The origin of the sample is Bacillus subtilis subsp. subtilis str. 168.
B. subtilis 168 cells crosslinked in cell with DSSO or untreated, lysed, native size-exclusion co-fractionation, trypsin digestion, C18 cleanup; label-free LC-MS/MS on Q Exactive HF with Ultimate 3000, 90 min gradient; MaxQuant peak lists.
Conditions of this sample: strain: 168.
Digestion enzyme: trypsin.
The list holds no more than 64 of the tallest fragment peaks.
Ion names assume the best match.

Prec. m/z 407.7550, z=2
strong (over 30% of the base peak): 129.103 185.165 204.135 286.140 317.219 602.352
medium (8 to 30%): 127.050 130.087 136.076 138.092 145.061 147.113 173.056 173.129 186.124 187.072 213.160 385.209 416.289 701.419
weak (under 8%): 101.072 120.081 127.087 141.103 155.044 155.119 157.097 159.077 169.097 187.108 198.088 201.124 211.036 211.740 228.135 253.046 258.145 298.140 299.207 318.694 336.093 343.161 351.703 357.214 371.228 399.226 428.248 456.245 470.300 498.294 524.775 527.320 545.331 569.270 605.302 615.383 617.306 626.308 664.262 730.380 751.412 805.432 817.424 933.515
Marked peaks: 147.113 y1, 204.135 y2, 317.219 y3, 416.289 y4, 545.331 y5, 602.352 y6, 701.419 y7, 213.160 b2, 399.226 b4, 498.294 b5, 129.103 y1-H2O, 130.087 y1-NH3, 186.124 y2-H2O, 187.108 y2-NH3, 299.207 y3-H2O, 527.320 y5-H2O, 185.165 a2, 371.228 a4, 470.300 a5, 157.097 int(VG), 159.077 int(GE-CO), 187.072 int(GE), 286.140 int(VGE), 385.209 int(VGEV)
Assignment: IVGEVIGK 99%
Modifications: none; Formula: C37H67N9O11; Matched intensity: 75%; Backbone bonds with an ion: 7 of 7; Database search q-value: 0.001; Protein's organism: Bacillus subtilis; Neutral mass: 813.495 Da; Order taken from the database: none